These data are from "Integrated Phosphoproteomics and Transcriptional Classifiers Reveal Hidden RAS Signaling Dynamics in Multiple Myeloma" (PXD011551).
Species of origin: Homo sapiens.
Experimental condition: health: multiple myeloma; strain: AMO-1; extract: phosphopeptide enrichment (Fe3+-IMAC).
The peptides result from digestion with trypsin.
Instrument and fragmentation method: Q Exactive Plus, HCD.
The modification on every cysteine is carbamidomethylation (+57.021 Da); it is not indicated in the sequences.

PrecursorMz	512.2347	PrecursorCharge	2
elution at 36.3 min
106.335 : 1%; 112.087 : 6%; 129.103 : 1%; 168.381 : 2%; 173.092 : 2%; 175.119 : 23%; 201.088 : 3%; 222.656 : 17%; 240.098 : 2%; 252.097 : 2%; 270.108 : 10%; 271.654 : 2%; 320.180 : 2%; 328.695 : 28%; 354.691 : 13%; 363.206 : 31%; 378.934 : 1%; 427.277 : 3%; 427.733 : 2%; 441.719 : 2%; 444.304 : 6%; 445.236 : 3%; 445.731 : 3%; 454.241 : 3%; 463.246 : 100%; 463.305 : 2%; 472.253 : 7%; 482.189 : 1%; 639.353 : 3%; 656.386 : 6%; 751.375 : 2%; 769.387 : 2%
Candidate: AES(+79.97)PDLRR - 99%
Error: +0.2 ppm
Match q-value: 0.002
Organism: Homo sapiens
Order not shown by the fragments: A1-E2, P4-D5, L6-R7
Fragment matches: 463.246 is parent-H3PO4++ | 363.206 is y6-H3PO4++ | 328.695 is y5++ | 175.119 is y1 | 270.108 is b3-H3PO4 | 444.304 is y3 | 656.386 is y5 | 112.087 is R-NH3 immonium | 427.277 is y3-NH3 | 201.088 is b2 | 639.353 is y5-NH3 | 173.092 is a2 | 751.375 is b7-H3PO4 | 320.180 is y5-NH3++ | 271.654 is y4-NH3++ | 482.189 is b5-H3PO4